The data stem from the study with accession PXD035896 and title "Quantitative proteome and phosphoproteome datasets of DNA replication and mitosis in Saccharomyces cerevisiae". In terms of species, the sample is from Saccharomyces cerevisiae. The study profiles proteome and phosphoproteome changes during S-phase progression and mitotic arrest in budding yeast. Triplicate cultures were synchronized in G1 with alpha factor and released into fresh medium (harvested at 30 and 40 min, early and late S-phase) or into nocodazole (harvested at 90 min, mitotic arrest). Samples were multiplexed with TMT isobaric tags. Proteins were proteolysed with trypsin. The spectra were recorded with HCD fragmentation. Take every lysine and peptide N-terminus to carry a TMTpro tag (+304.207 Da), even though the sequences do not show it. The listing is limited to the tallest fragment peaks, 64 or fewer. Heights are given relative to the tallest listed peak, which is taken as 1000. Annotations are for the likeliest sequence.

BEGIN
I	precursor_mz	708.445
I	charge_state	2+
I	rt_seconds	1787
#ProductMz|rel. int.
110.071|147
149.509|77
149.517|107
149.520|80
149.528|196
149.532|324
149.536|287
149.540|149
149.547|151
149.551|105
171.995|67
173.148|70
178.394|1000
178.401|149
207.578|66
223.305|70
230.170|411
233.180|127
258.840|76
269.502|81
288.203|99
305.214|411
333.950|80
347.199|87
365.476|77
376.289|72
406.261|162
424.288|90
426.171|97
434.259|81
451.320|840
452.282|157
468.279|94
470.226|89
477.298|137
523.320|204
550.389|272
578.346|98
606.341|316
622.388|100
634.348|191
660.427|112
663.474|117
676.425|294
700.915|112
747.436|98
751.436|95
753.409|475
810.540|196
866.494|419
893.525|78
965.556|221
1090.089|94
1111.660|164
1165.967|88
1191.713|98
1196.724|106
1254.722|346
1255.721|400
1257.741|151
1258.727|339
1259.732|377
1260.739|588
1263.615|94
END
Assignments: y1+ +K (451.320); y2+ +V (550.389); y3+ +I (663.474); y4+ +F (810.540); b1+ +T (406.261); b2+ +A (477.298); b3+ +E (606.341); b4+ +F (753.409); b5+ +I (866.494); b6+ +V (965.556); a3+ (578.346); cleaved tag (305.214)
ID: TAEFIVK
How sure: high, 90%
Also possible: nothing close
Modifications: only the fixed ones
Theoretical neutral mass: 1414.8681 Da
Taxon: Saccharomyces cerevisiae
Precursor neutral mass: 1414.875 Da
Order taken from the database: none